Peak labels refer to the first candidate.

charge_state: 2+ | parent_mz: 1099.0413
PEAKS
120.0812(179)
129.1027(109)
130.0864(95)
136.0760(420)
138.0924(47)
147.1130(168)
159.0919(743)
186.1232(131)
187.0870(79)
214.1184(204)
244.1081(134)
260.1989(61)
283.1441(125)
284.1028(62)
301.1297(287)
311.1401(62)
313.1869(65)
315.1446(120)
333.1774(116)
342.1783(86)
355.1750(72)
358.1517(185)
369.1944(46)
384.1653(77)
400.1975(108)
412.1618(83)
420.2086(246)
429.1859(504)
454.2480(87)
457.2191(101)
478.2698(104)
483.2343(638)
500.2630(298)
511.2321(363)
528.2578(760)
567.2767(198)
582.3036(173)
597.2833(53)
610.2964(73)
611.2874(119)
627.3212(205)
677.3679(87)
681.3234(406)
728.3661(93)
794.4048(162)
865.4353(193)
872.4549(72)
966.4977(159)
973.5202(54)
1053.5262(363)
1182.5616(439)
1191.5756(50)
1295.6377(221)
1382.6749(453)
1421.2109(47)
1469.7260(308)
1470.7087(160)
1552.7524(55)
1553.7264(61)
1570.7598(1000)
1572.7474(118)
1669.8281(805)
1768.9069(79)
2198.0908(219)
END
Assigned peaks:
  147.1130 y1 +K
  333.1774 y3 +GE
  420.2086 y4 +S
  567.2767 y5 +F
  681.3234 y6 +N
  794.4048 y7 +L
  865.4353 y8 +A
  966.4977 y9 +T
  1053.5262 y10 +S
  1182.5616 y11 +E
  1295.6377 y12 +I
  1382.6749 y13 +S
  1469.7260 y14 +S
  1570.7598 y15 +T
  1669.8281 y16 +V
  1768.9069 y17 +V
  315.1446 b3 +AGW
  429.1859 b4 +N
  528.2578 b5 +V
  627.3212 b6 +V
  728.3661 b7 +T
  129.1027 y1-H2O
  130.0864 y1-NH3
  1552.7524 y15-H2O
  1553.7264 y15-NH3
  412.1618 b4-NH3
  511.2321 b5-NH3
  610.2964 b6-NH3
  500.2630 a5
  186.1232 int NV-CO
  214.1184 int NV
  244.1081 int GW
  301.1297 int WN
  313.1869 int NVV
  358.1517 int GWN
  400.1975 int WNV
  457.2191 int GWNV
  120.0812 imm F
  159.0919 imm W
Peptide matches:
- AGWNVVTSSIESTALNFSGEK [0.99]
Modifications: none; Chemical formula: C96H149N25O34; Calculated monoisotopic mass: 2196.0699 Da; Precursor mass error: -0.8 ppm; Bond coverage: 17 of 20; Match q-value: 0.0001; Protein match: N-acetyl-S-(2-succino)cysteine monooxygenase (scmK, P54950); Protein positions: 122-142

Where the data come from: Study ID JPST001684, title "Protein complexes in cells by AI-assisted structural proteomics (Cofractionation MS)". Sample organism: Bacillus subtilis subsp. subtilis str. 168. Experimental condition: strain: 168. Protein digestion was performed with trypsin. Mass spectrometer: Q Exactive.